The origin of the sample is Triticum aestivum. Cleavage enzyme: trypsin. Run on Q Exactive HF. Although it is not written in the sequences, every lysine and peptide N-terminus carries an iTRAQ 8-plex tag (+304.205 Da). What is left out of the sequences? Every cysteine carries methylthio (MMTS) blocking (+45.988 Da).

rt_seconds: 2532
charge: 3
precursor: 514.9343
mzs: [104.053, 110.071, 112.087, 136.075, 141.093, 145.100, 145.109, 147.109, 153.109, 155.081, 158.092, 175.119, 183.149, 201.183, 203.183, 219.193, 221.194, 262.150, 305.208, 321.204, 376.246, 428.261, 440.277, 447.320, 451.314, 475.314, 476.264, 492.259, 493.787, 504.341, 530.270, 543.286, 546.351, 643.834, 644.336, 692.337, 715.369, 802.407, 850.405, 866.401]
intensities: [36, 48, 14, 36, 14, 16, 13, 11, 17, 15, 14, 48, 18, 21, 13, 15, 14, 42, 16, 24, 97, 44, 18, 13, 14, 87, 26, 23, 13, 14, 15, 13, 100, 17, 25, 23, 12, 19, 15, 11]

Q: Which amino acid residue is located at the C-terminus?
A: Arginine (R)

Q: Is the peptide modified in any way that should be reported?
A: Yes: oxidation on M4.

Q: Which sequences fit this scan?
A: AVAM[Oxidation]SATDGLMR, probability 98%

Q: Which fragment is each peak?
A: 175.119 y1, 476.264 y4, 692.337 y6, 850.405 y8, 376.246 b1, 475.314 b2, 546.351 b3, 158.092 y1-NH3, 447.320 a2, 104.053 immonium M, 112.087 immonium R-NH3

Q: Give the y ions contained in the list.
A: y1, y4, y6 and y8.